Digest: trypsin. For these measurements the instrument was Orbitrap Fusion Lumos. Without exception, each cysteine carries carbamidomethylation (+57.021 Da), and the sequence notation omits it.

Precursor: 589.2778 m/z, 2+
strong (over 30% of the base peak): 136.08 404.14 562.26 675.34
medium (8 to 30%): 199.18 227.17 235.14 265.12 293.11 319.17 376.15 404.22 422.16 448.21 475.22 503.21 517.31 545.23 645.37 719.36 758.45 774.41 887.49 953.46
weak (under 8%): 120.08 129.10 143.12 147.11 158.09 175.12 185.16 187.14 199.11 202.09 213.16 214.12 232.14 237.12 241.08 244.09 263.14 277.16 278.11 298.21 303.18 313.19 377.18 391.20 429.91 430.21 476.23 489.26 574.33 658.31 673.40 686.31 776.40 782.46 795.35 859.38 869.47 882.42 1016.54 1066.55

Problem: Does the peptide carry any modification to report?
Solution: Affirmative: cyclisation to pyroglutamate on the N-terminus.

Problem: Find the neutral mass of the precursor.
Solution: That works out to 1176.541 Da: (m/z − 1.00728) × 2.

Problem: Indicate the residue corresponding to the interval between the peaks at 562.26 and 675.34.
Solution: A residue mass of 113.08, that of leucine or isoleucine (L/I), matches the observed gap of 113.08.

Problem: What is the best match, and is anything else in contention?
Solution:
  (pyro)-QEYVLNESGR 99%

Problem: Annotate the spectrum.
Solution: 136.08: immonium Y, 158.09: y1-NH3+, 175.12: y1+, 185.16: int VL-CO, 213.16: int VL, 232.14: y2+, 235.14: int YV-CO, 241.08: b2+, 244.09: int NE, 263.14: int YV, 265.12: int EY-CO, 293.11: int EY, 319.17: y3+, 376.15: a3+, 404.14: b3+, 430.21: y4-H2O+, 448.21: y4+, 475.22: a4+, 503.21: b4+, 545.23: y5-NH3+, 562.26: y5+, 658.31: y6-NH3+, 675.34: y6+, 774.41: y7+, 859.38: b7+

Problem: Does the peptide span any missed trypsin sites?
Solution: None were missed.